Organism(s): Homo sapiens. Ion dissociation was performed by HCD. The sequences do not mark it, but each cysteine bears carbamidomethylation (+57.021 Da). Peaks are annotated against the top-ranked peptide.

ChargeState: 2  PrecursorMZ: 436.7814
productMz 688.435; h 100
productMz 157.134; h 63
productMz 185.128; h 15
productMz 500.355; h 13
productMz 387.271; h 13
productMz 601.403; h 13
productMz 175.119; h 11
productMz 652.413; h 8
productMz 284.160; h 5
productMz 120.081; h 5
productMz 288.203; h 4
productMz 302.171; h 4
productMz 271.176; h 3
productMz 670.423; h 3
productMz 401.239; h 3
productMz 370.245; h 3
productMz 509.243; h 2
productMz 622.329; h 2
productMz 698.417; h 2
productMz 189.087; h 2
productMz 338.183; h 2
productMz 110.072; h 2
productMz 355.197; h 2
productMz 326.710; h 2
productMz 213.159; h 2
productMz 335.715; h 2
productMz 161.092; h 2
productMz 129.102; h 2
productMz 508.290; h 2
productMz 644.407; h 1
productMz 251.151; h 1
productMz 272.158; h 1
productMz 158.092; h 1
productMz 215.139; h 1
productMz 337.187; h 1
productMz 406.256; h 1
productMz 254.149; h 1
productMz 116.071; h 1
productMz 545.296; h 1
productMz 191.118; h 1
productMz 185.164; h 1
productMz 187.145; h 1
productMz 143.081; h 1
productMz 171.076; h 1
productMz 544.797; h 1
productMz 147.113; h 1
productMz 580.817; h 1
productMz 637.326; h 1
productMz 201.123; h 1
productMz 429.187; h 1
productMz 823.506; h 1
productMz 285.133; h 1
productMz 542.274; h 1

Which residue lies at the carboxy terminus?
Arginine, i.e. R.

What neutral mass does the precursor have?
Neutral mass: 871.548 Da; formula: (m/z − 1.00728) × 2.

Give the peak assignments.
175.119 y1
288.203 y2
387.271 y3
500.355 y4
601.403 y5
688.435 y6
185.128 b2
272.158 b3
158.092 y1-NH3
271.176 y2-NH3
370.245 y3-NH3
670.423 y6-H2O
335.715 y6-H2O++
254.149 b3-H2O
355.197 b4-H2O
157.134 a2
161.092 internal ST-CO
171.076 internal ST-H2O
185.164 internal IV-CO
187.145 internal TI-CO
189.087 internal ST
201.123 internal IS
213.159 internal IV
215.139 internal TI
284.160 internal IST-H2O
302.171 internal IST
401.239 internal STIV

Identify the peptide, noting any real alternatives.
  AISTIVLR: confident

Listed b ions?
b2 and b3.

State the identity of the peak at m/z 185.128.
m/z 185.128 is b2: the first 2 residues (AI), charge 1+.